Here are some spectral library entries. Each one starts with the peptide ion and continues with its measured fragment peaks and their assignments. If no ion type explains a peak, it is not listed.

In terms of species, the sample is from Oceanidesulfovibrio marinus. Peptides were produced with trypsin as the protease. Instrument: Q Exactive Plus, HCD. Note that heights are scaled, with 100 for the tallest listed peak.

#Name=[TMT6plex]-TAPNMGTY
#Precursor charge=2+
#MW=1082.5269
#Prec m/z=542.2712
Peak m/z  Relative intensity  assignment
104.053  18  imm. M
136.075  16  imm. Y
182.081  14  y(1)
230.170  100  whole tag
265.118  5  y(2)-H2O
283.128  5  y(2)
322.139  14  y(3)-H2O
331.217  4  b(1)
402.254  18  b(2)
471.312  3  a(3)
533.266  3  precursor-H2O++
613.350  30  b(4)
716.395  6  a(5)
744.391  7  b(5)
801.412  8  b(6)
Estimated confidence: confident

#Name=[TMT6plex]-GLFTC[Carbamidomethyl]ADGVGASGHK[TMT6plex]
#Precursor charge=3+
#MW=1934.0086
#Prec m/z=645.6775
Peak m/z  Relative intensity  assignment
110.071  26  imm. H
133.043  18  imm. C(cam)
230.170  52  whole tag
244.092  7  int ADG
257.171  44  y(2)++
285.681  35  y(3)++
329.197  47  y(4)++
347.101  13  int C[Carbamidomethyl]AD
364.716  26  y(5)++
376.275  69  y(1)
393.227  77  y(6)++
400.275  18  b(2)
404.122  6  int C[Carbamidomethyl]ADG
442.761  13  y(7)++
448.149  9  int TC[Carbamidomethyl]AD
471.272  39  y(8)++
513.334  41  y(2)
547.344  33  b(3)
570.356  53  y(3)
630.382  7  b(4)-H2O
639.377  6  y(4)-H2O
639.673  21  precursor-H2O+++
648.391  34  b(4)
657.388  66  y(4)
728.423  20  y(5)
785.447  100  y(6)
808.422  28  b(5)
879.464  18  b(6)
941.535  8  y(8)
994.488  35  b(7)
1051.508  80  b(8)
1122.576  6  a(9)
1150.575  13  b(9)
1207.597  8  b(10)
Estimated confidence: confident

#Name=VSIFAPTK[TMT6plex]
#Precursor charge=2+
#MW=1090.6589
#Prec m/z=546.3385
Peak m/z  Relative intensity  assignment
120.081  18  imm. F
169.097  61  b(2)-H2O
173.128  4  int SI-CO
187.108  9  b(2)
191.118  5  int FA-CO
201.123  5  int SI
219.113  10  int FA
230.170  26  whole tag
233.165  5  int IF-CO
261.159  7  int IF
282.181  22  b(3)-H2O
300.191  6  b(3)
323.210  3  y(4)++
330.180  6  int SIF-H2O
348.191  12  int SIF
376.275  32  y(1)
419.228  5  int SIFA
477.323  8  y(2)
556.365  3  y(3)-H2O
574.376  100  y(3)
645.413  25  y(4)
792.483  14  y(5)
Estimated confidence: confident

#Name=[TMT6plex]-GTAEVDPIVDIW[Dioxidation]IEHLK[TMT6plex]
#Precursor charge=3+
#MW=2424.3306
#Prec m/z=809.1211
Peak m/z  Relative intensity  assignment
110.071  21  imm. H
183.149  16  int PI-CO
211.144  10  int PI
215.102  7  int VD
230.170  20  whole tag
313.712  32  y(3)++
332.160  9  int IW[Dioxidation]
369.228  5  y(4)-H2O++
376.275  69  y(1)
378.234  8  y(4)++
425.239  22  int VDPI
434.775  6  y(5)++
447.186  9  int DIW[Dioxidation]
459.276  6  b(3)
489.359  45  y(2)
535.297  8  y(6)-NH3++
543.810  8  y(6)++
588.318  19  b(4)
600.353  21  y(7)++
626.418  42  y(3)
657.866  8  y(8)++
687.387  18  b(5)
707.401  9  y(9)++
755.460  33  y(4)
784.401  7  b(6)-H2O
802.414  100  b(6)
803.113  6  precursor-H2O+++
812.468  15  y(11)++
868.544  16  y(5)
899.466  5  b(7)
968.994  5  b(15)++
1012.550  22  b(8)
1069.588  7  y(6)-NH3
1086.614  12  y(6)
1111.621  12  b(9)
1199.699  6  y(7)
1226.646  21  b(10)
1314.724  12  y(8)
1413.789  6  y(9)
Estimated confidence: probable

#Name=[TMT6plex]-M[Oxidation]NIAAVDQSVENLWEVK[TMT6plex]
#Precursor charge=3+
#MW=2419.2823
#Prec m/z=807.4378
Peak m/z  Relative intensity  assignment
159.092  20  imm. W
187.107  7  int SV
228.134  6  int NI
229.118  10  int VE
230.170  34  whole tag
244.093  21  int DQ
298.140  5  int SVE-H2O
316.129  6  int WE
316.150  5  int SVE
343.161  10  int VDQ
357.176  9  int ENL
376.275  100  y(1)
430.193  5  int VDQS
475.344  66  y(2)
586.375  7  y(3)-H2O
604.332  12  b(3)
604.385  61  y(3)
675.370  19  b(4)
682.408  8  b(5)-CH4SO
746.407  42  b(5)
781.476  6  b(6)-CH4SO
790.467  79  y(4)
845.475  39  b(6)
896.503  6  b(7)-CH4SO
903.551  9  y(5)
960.502  18  b(7)
1017.592  12  y(6)
1088.562  10  b(8)
1146.639  10  y(7)
1157.578  11  b(9)-H2O
1175.597  6  b(9)
Estimated confidence: confident

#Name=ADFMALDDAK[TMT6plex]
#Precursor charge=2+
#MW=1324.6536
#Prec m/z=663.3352
Peak m/z  Relative intensity  assignment
104.053  8  imm. M
120.081  100  imm. F
157.133  8  int AL-CO
159.076  5  a(2)
175.090  5  int MA-CO
185.128  7  int AL
187.071  9  b(2)
203.084  9  int MA
230.170  34  whole tag
251.121  15  int FM-CO
263.102  8  int DF
279.116  18  int FM
306.144  4  a(3)
334.139  66  b(3)
350.152  11  int FMA
376.275  50  y(1)
394.142  9  int DFM
437.185  4  a(4)
447.312  66  y(2)
465.179  16  b(4)
508.222  5  a(5)
536.216  12  b(5)
562.339  43  y(3)
677.366  75  y(4)
790.450  59  y(5)
861.487  46  y(6)
992.526  9  y(7)
Estimated confidence: confident